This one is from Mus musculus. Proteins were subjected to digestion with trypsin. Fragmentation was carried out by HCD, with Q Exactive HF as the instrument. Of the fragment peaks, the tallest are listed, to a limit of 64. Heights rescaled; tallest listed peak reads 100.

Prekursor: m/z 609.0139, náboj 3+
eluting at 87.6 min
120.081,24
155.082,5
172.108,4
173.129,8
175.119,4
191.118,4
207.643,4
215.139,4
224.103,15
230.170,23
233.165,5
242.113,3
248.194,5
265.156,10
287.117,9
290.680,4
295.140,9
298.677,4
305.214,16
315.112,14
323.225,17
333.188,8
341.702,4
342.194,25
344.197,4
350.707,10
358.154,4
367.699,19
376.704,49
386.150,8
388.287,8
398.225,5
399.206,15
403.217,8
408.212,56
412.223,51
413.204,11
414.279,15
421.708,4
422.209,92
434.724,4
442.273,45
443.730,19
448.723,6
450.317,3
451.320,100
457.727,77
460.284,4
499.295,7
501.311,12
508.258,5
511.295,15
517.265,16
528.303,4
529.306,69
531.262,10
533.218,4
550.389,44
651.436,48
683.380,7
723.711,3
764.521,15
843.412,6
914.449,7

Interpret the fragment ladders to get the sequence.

The neutral mass is 1824.020 Da for the 3+ precursor at m/z 609.0139.

y-ion ladder, read starting at the C-terminus, from H2O plus a proton (19.018):
y1 451.320: +432.302 = K(+304.21)
y2 550.389: +99.069 = V
y3 651.436: +101.047 = T
y4 764.521: +113.085 = L/I
From the final y ion to the full peptide (MH+): 1060.51 = a gap, not read here

For the b series, read from the N-terminus and start from a proton (1.007):
b1 442.273: +441.266 = H with the terminal +304.21
b2 529.306: +87.033 = S
b4 683.380: +154.074 = a gap that may be G + P (this step gives no order)
b5 843.412: +160.032 = C(+57.02)
b6 914.449: +71.037 = A

The complement of y 764.521 lies 147.06 from b 914.449: F

Putting the steps together: (+304.21)-HS[154.074]C(+57.02)AFLTVK(+304.21). This is not a full sequence. Any L could be I.

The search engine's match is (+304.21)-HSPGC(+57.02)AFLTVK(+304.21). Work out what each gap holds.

PG accounts for the 154.074 gap (calc. 154.074).
Whole peptide: calculated 1824.021 Da, measured 1824.020.

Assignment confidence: 0.99
Explained peaks:
m/z 120.08: Imm-F
m/z 155.08: internal PG
m/z 215.14: internal LT
m/z 224.10: internal SPG-H2O
m/z 242.11: internal SPG
m/z 265.16: b2++
m/z 305.21: tag ion
m/z 315.11: internal PGC(+57.02)
m/z 333.19: b4-H2O++
m/z 342.19: b4++
m/z 386.15: internal PGC(+57.02)A
m/z 413.20: b5-H2O++
m/z 414.28: a1
m/z 422.21: b5++
m/z 442.27: b1
m/z 448.72: b6-H2O++
m/z 451.32: y1
m/z 457.73: b6++
m/z 501.31: a2
m/z 511.30: b2-H2O
m/z 529.31: b2
m/z 531.26: b7++
m/z 533.22: internal PGC(+57.02)AF
m/z 550.39: y2
m/z 651.44: y3
m/z 683.38: b4
m/z 764.52: y4
m/z 843.41: b5
m/z 914.45: b6